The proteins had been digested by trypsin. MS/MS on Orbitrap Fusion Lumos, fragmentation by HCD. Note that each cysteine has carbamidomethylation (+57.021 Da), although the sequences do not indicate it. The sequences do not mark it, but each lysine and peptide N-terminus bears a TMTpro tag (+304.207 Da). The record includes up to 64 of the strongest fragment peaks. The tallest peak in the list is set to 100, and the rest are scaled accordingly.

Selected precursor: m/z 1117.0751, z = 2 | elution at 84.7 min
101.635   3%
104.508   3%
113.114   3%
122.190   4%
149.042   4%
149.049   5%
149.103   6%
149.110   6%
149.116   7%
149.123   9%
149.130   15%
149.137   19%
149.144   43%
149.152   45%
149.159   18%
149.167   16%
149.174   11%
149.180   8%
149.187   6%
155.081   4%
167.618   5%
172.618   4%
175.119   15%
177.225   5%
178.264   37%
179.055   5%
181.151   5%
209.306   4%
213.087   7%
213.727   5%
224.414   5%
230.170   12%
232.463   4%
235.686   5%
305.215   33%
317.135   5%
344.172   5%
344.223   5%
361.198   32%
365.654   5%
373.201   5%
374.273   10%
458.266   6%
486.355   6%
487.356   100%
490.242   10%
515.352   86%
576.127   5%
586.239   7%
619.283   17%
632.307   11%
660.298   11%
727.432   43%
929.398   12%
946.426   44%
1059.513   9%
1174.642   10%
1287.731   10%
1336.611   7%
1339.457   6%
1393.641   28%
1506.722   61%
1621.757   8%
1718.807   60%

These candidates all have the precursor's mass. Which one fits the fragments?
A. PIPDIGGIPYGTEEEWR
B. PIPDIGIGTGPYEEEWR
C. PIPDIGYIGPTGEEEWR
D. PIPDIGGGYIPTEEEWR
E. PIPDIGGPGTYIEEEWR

Answer: D
Matched b and y ions per candidate: 11 for A, 11 for B, 11 for C, 15 for D and 11 for E.

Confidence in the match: 99%
Fragment assignments: y1 at 175.119; PD internal at 213.087; tag ion at 305.215; y2-NH3 at 344.172; y2 at 361.198; a1 at 374.273; a2 at 487.356; y3 at 490.242; b2 at 515.352; PTEEE internal at 586.239; y4 at 619.283; y11-NH3 2+ at 660.298; b4 at 727.432; y7-NH3 at 929.398; y7 at 946.426; y8 at 1059.513; b9 at 1174.642; b10 at 1287.731; y11 at 1336.611; y12 at 1393.641; y13 at 1506.722; y14 at 1621.757; y15 at 1718.807